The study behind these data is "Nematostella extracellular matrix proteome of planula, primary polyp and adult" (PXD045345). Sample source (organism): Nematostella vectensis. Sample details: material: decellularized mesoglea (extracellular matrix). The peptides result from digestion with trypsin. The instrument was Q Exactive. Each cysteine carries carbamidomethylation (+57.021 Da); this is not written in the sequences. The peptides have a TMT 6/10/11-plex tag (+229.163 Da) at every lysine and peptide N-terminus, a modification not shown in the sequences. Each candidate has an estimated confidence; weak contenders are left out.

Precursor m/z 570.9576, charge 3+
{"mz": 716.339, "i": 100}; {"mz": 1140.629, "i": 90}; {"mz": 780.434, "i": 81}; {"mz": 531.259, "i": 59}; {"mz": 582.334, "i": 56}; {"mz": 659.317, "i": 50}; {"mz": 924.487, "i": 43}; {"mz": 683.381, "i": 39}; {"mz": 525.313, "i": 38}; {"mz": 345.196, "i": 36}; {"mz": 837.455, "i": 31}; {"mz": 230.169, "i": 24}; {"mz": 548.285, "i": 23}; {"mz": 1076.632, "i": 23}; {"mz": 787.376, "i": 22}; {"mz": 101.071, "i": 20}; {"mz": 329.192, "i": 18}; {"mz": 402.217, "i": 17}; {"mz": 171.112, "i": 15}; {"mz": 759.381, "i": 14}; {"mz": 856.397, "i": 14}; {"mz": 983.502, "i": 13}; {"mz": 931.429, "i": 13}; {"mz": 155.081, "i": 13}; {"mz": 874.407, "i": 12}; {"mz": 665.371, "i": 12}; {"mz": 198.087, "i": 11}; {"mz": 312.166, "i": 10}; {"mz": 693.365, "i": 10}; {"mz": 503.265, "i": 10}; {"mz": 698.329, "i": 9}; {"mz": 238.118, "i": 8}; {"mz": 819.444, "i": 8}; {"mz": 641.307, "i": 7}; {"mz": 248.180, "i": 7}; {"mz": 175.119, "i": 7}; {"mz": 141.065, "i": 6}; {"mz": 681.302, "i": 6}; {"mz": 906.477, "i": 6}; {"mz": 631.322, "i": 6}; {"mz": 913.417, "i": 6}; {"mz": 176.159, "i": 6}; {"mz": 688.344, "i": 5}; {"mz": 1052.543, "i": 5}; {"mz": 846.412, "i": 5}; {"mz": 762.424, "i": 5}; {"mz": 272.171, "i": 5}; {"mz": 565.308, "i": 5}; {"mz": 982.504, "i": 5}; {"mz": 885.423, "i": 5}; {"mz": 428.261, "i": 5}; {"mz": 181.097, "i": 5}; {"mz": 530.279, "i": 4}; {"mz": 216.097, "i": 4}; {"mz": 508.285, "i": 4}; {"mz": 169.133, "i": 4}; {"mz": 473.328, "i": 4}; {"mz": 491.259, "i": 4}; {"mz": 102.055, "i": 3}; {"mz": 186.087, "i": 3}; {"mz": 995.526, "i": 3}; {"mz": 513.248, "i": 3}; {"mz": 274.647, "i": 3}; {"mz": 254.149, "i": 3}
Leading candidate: N[Deamidated]GEQGASGPTGPVGPR
Confidence in the match: 99%
Mods: deamidation on N1; Molecular formula: C68[13C]4H116N21[15N]O26; Monoisotopic mass: 1709.8536 Da; Share of listed intensity explained: 78%; Bond coverage: 15 of 15; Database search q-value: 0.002; Order taken from the database: none
Annotation:
Imm-Q: 101.071
Imm-E: 102.055
int. GP: 155.081
y1: 175.119
int. QG: 186.087
int. GAS-H2O: 198.087
int. GAS: 216.097
tag ion: 230.169
int. GPV: 254.149
y2: 272.171
y3-NH3: 312.166
y3: 329.192
b1: 345.196
b2: 402.217
y4: 428.261
a3: 503.265
y5-NH3: 508.285
b3-H2O: 513.248
y5: 525.313
b3: 531.259
y6-NH3: 565.308
y6: 582.334
a4: 631.322
b4-H2O: 641.307
b4: 659.317
y7-H2O: 665.371
y7: 683.381
a5: 688.344
b5-H2O: 698.329
b5: 716.339
a6: 759.381
y8-H2O: 762.424
y8: 780.434
b6: 787.376
y9-H2O: 819.444
y9: 837.455
a7: 846.412
b7-H2O: 856.397
b7: 874.407
y10-H2O: 906.477
b8-H2O: 913.417
y10: 924.487
b8: 931.429
y11: 995.526
y12: 1052.543